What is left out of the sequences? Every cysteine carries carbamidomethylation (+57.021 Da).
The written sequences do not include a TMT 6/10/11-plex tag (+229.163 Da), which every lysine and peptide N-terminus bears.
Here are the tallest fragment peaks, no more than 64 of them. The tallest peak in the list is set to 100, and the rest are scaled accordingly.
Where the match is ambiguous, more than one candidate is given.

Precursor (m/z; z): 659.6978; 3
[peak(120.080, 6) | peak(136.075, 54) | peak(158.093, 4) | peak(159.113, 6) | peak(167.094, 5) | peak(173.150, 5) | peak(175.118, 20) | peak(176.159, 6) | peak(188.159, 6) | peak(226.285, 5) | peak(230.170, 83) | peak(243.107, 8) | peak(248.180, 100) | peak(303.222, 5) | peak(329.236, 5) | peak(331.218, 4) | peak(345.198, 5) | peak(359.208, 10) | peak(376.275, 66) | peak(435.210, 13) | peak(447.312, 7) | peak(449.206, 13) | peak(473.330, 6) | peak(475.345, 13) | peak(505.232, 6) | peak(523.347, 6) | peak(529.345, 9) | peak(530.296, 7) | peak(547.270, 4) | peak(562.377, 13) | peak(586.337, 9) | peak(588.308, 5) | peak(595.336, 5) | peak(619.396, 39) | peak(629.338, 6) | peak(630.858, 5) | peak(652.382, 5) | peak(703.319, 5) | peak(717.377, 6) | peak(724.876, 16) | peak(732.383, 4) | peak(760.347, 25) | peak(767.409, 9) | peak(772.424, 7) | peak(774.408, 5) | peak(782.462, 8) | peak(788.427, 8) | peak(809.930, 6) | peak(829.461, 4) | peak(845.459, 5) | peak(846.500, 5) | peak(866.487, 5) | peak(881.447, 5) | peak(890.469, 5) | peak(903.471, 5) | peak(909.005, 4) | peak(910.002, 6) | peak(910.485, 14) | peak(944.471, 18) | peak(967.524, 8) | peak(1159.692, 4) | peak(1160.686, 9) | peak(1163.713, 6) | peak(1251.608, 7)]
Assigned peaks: y1 175.118; y5 529.345; y8 788.427; y10++ 630.858; b1 329.236; b4 717.377; b6++ 595.336; b9++ 724.876; b10++ 774.408; b11++ 809.930; y1-NH3 158.093; b6-H2O++ 586.337; tag ion 230.170
Call: VCIDKDSGDVAALR - 90%
PTMs: only the fixed ones
Molecular formula: C78[13C]8H147N21[15N]2O27S
Theoretical neutral mass: 1976.0767 Da
Mass error: -2.6 ppm
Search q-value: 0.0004
Stretches of unproven order: C2-D4, K5-D6, S7-D9, A12-L13

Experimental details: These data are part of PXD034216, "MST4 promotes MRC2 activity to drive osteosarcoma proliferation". Origin (species): Homo sapiens. Enzyme used for proteolysis: trypsin. How were the spectra acquired? On Orbitrap Fusion, using HCD.